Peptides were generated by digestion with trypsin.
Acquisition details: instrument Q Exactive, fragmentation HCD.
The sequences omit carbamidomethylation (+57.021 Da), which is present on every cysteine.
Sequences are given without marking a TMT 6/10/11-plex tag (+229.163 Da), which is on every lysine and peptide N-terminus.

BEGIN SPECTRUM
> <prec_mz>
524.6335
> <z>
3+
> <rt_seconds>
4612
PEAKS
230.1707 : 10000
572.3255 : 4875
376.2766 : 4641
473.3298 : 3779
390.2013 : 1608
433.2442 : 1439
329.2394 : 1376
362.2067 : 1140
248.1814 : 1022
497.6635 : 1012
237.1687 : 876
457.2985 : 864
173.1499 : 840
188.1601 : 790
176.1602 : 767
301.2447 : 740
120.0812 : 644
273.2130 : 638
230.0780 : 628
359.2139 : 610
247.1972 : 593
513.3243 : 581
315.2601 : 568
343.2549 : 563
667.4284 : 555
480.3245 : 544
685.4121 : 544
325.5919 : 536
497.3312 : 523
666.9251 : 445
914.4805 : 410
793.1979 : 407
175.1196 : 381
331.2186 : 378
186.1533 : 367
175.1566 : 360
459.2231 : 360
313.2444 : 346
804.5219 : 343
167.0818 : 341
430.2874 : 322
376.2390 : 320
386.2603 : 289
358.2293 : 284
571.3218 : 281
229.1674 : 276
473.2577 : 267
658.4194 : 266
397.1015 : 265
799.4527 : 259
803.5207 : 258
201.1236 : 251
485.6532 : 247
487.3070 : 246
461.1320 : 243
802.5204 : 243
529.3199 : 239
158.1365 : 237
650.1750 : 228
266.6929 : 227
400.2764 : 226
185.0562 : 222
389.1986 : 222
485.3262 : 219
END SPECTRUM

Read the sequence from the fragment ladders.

For precursor m/z 524.6335 and charge 3+: neutral mass 1570.879 Da.

b ions, from the N-terminus, starting at a proton (1.007):
b1 329.2394: +328.2321 = V with the terminal +229.16
b2 457.2985: +128.0591 = Q
b3 572.3255: +115.0270 = D
b4 685.4121: +113.0866 = L/I
b5 799.4527: +114.0406 = N
b6 914.4805: +115.0278 = D
Last b ion to MH+ minus water: 639.39 = residues left unassigned

From these steps alone: VQDLND{639.39}. L = Leu or Ile.

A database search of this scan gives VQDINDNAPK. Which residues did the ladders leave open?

Gap 639.39 -> NAPK[TMT6plex] (639.391)
The whole peptide comes to 1570.872 Da, against 1570.879 measured.

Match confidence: secure, 99%
Fragment annotation: 230.1707 tag ion; 572.3255 b3; 376.2766 y1; 473.3298 y2; 329.2394 b1; 237.1687 y2²⁺; 457.2985 b2; 301.2447 a1; 685.4121 b4; 914.4805 b6; 799.4527 b5